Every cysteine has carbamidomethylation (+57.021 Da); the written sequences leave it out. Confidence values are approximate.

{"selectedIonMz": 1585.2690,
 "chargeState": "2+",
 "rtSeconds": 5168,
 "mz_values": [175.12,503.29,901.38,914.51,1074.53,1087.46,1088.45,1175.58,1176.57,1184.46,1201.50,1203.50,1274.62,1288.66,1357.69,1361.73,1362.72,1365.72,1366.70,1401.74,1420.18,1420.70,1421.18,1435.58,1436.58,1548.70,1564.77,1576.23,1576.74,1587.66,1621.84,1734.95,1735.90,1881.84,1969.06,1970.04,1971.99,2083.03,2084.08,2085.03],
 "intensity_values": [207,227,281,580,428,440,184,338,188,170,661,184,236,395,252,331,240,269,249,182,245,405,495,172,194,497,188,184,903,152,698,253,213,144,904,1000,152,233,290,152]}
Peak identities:
y1+ +R: 175.12
y5+: 503.29
y9+: 914.51
y10+ +C: 1074.53
y11+ +T: 1175.58
y12+ +L: 1288.66
y13+ +I: 1401.74
y15+ +GY: 1621.84
y16+ +L: 1734.95
y18+ +PH: 1969.06
y24++: 1420.18
b7+: 901.38
b8+ +W: 1087.46
b9+ +N: 1201.50
b12+ +PHL: 1548.70
b15+ +GYI: 1881.84
b9-NH3+: 1184.46
prec-NH3++: 1576.74
Peptide call: SKDYEFMWNPHLGYILTCPSNLGTGLR
Probability correct: 99%
Modifications: only the fixed ones
Share of listed intensity explained: 56%
Species: Homo sapiens
Precursor neutral mass: 3168.523 Da

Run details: Origin (species): Homo sapiens. The sample: extract: whole proteome; method: triplex SILAC (light/medium/heavy), basic reversed-phase fractionation, Q Exactive; silac mix: light DMSO, medium lenalidomide 1 uM, heavy lenalidomide 10 uM; fraction: 07. Protease used: trypsin. Acquired with HCD fragmentation.